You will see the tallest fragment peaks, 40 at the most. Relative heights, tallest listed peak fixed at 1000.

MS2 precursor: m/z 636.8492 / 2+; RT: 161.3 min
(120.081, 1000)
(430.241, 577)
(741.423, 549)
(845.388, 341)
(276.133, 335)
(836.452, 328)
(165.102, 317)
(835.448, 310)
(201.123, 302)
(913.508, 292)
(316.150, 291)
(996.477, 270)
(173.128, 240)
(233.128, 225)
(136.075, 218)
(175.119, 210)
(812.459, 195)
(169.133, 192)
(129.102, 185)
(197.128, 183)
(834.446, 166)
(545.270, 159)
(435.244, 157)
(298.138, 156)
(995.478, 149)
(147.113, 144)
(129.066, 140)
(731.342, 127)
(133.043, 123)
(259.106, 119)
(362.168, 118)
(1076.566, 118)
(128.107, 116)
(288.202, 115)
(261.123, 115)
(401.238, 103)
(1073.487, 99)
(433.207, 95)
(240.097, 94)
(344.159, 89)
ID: VPYTAPAVGELR, almost certain
Mods: none
Formula: C58H93N15O17
Explained intensity: 26%
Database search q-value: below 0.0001
Source protein: Cellular tumor antigen p53 (TRIADDRAFT_64021, B3RZS6)
Position in protein: 272-283
Residues whose order the peaks leave open: V1-P2, P6-E10
Matched peaks:
m/z 136.075: imm Y
m/z 169.133: a2
m/z 175.119: y1
m/z 197.128: b2
m/z 288.202: y2
m/z 344.159: int(PYT-H2O)
m/z 362.168: int(PYT)
m/z 433.207: int(PYTA)
m/z 741.423: y7
m/z 812.459: y8
m/z 913.508: y9
m/z 1076.566: y10

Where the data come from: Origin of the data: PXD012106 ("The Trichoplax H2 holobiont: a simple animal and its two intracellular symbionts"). The biological material was derived from Trichoplax sp. H2. Sample conditions: material: whole animals. Cleaved with trypsin. The measurements used Q Exactive as the mass spectrometer and HCD for fragmentation.